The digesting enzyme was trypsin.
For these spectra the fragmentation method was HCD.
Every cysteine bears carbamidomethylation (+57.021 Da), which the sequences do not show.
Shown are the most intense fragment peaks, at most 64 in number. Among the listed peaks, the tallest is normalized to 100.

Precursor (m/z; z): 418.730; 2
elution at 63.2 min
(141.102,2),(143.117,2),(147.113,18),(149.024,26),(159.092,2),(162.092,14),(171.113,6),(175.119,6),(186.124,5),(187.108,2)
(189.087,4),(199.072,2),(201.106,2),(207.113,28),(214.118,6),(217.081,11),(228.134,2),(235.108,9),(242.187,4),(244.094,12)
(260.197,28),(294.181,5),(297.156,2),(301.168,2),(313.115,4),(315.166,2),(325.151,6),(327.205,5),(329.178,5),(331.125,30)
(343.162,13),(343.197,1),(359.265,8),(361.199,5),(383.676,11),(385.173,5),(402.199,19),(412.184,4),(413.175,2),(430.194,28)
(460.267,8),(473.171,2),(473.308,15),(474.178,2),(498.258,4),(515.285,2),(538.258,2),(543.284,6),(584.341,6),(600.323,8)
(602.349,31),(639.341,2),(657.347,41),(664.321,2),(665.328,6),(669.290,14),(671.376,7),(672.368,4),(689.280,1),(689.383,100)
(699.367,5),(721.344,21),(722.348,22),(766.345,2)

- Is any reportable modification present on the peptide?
  No modifications to list.

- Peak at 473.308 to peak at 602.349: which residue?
  Here the gap is 129.041, a match for glutamate (E) with its residue mass of 129.043.

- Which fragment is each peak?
  689.383 → y6
602.349 → y5
331.125 → int(SEN)
430.194 → int(SENV)
207.113 → a2
260.197 → y2
147.113 → y1
473.308 → y4
343.162 → int(ENV)
235.108 → b2
359.265 → y3
671.376 → y6-H2O
584.341 → y5-H2O
325.151 → int(ENV-H2O)
327.205 → int(NVL)
242.187 → y2-H2O
313.115 → int(SEN-H2O)

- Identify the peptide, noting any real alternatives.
  FSENVLK - 99%
Likely co-fragmented peptide: LGGM[+15.9949]VWR [z=2] - b2 171.113, y1 175.119, b3 228.134, y2 361.199, y3 460.267, y5 664.321, y6 721.344